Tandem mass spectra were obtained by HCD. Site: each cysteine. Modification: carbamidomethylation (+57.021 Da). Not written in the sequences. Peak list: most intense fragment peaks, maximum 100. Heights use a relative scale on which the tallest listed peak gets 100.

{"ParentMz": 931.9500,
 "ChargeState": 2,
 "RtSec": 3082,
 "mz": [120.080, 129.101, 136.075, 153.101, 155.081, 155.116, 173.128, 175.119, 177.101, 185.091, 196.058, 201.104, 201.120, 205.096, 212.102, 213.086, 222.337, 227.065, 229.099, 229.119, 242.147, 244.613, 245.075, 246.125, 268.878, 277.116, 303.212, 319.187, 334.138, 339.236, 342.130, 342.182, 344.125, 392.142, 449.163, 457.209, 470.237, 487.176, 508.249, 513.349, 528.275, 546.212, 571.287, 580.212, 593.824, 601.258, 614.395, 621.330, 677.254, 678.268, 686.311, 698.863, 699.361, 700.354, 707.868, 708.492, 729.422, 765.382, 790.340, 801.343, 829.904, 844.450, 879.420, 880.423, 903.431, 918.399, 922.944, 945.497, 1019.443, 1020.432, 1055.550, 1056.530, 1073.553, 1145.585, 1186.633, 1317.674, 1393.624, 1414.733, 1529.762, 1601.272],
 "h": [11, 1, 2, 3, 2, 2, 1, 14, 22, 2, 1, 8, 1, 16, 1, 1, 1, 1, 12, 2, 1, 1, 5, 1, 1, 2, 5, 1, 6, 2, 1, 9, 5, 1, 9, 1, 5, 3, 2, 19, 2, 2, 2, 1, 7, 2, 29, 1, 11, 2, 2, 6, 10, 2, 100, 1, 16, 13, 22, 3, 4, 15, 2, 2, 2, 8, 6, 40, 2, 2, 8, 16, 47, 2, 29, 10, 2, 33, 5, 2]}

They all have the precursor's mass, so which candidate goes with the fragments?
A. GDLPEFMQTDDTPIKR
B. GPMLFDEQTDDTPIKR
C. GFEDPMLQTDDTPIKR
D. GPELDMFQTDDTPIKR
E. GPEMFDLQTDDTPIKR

Choice C (GFEDPMLQTDDTPIKR). Matches (b and y ions) = 12 for A, 13 for B, 25 for C, 13 for D and 16 for E.

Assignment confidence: 99%
Fragment annotation:
175.12  y(1)+
303.21  y(2)+
513.35  y(4)+
614.40  y(5)+
729.42  y(6)+
844.45  y(7)+
945.50  y(8)+
1073.55  y(9)+
1186.63  y(10)+
593.82  y(10)++
1317.67  y(11)+
1414.73  y(12)+
707.87  y(12)++
1529.76  y(13)+
765.38  y(13)++
829.90  y(14)++
903.43  y(15)++
205.10  b(2)+
334.14  b(3)+
449.16  b(4)+
546.21  b(5)+
677.25  b(6)+
790.34  b(7)+
918.40  b(8)+
1019.44  b(9)+
1055.55  y(9)-H2O+
1056.53  y(9)-NH3+
528.28  y(9)-H2O++
698.86  y(12)-H2O++
699.36  y(12)-NH3++
177.10  a(2)+
922.94  p-H2O++
185.09  int DP-CO
201.10  int PM-CO
213.09  int DP
227.07  int ED-H2O
229.10  int PM
242.15  int LQ
245.08  int ED
277.12  int FE
339.24  int PIK
342.13  int EDP
342.18  int PML
344.13  int DPM
392.14  int FED
457.21  int DPML
571.29  int PMLQT
686.31  int PMLQTD
120.08  imm. F